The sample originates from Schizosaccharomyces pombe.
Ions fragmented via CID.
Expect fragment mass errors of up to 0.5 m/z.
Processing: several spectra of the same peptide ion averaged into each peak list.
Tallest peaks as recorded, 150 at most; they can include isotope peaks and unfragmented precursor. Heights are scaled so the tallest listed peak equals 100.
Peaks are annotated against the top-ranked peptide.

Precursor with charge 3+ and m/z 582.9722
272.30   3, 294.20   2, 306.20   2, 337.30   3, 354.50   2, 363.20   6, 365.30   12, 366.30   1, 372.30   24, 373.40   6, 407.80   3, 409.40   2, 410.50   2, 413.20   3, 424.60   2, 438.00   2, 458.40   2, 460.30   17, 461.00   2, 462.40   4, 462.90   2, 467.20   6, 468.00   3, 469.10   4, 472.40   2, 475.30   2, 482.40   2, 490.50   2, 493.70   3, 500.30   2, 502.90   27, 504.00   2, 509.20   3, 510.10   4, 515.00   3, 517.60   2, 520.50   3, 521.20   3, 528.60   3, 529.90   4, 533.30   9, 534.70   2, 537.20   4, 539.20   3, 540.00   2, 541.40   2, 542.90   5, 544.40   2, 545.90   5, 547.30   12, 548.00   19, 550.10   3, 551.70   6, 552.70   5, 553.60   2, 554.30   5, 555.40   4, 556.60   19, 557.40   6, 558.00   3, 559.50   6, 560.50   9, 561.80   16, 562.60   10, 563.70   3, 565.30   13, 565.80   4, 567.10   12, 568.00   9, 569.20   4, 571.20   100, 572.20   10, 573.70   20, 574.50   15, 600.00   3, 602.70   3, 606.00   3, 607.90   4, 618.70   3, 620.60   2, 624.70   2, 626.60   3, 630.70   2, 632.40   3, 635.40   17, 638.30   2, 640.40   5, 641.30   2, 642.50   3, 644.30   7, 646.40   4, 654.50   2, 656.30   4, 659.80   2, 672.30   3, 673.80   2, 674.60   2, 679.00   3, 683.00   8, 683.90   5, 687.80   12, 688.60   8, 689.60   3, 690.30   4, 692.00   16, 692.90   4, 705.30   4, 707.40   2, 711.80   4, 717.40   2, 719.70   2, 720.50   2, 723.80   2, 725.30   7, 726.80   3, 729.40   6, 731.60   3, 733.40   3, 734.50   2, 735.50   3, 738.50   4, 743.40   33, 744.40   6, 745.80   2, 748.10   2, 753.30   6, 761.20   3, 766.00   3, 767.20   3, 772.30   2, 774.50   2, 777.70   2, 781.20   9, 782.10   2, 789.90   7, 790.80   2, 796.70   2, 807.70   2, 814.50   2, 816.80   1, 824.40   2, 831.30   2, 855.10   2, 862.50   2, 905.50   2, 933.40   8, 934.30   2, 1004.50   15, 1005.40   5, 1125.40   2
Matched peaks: 743.40 is y7, 502.90 is b11++, 372.30 is y7++, 460.30 is y4, 635.40 is b14-H2O++, 692.00 is y14++, 1004.50 is b11, 687.80 is b15++, 365.30 is b4, 533.30 is b6, 933.40 is b10, 744.40 is y7 13C, 1005.40 is b11 13C, 646.40 is y6, 814.50 is y8, 934.30 is b10 13C, 717.40 is b8, 366.30 is b4 13C
Interpretation: APPVPAPSSEAPSVSTPR
Conf.: 99%
Molecular formula: C76H123N21O26 | Monoisotopic mass: 1745.8948 Da | Share of listed intensity explained: 25% | Bonds covered: 8 of 17 | Source protein: SH3 domain-containing protein C23A1.17 (SPAC23A1.17, O42854) | Residues: 1236-1253 | Species: Schizosaccharomyces pombe